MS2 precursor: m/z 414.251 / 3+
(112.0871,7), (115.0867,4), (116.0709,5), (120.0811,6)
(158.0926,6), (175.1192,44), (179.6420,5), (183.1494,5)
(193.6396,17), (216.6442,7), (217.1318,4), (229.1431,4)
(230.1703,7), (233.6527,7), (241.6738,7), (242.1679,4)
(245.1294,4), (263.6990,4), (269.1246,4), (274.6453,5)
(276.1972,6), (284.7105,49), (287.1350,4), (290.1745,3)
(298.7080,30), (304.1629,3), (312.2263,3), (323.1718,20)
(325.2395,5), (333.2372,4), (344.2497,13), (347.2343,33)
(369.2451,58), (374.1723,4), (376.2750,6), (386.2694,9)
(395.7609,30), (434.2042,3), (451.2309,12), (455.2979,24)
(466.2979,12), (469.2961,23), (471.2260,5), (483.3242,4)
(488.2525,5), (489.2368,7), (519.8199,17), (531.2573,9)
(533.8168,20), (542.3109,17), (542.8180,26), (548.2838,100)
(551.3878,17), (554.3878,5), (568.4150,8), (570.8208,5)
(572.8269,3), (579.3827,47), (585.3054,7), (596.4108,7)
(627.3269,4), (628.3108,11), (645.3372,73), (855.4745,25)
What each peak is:
ion	m/z
y1	175.12
y2	304.16
y3	451.23
y4	548.28
y4 2+	274.65
y5	645.34
y5 2+	323.17
y7	855.47
b1	386.27
b1 2+	193.64
b2	483.32
b2 2+	242.17
b3	596.41
b3 2+	298.71
b4 2+	347.23
b5 2+	395.76
b6 2+	469.30
b7 2+	533.82
y1-NH3	158.09
y2-NH3	287.14
y3-NH3	434.20
y4-NH3	531.26
y5-H2O	627.33
y5-NH3	628.31
b2-NH3	466.30
b2-NH3 2+	233.65
b3-NH3	579.38
a3	568.42
int. PF-CO	217.13
int. PF	245.13
int. PFE	374.17
int. PPFE	471.23
immonium R-NH3	112.09
immonium F	120.08
cleaved tag	230.17
Possible sequences:
1) [TMT6plex]-RPLPPFER: very high, 99%
Modifications: a TMT 6/10/11-plex tag on the N-terminus; Molecular formula: C55[13C]4H94N15[15N]O13; Source protein: Rubisco LSMT substrate-binding domain-containing protein (CHLRE_09g388500v5, A0A2K3DDP1); Location: 383-390; Organism: Chlamydomonas reinhardtii; Measured neutral mass: 1239.731 Da; Stretches of unproven order: none

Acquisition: Origin (species): Chlamydomonas reinhardtii. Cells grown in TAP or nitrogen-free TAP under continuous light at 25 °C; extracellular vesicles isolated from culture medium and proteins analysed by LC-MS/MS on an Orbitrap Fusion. For digestion, trypsin was used. Instrument used: Orbitrap Fusion. Fragmentation used: HCD.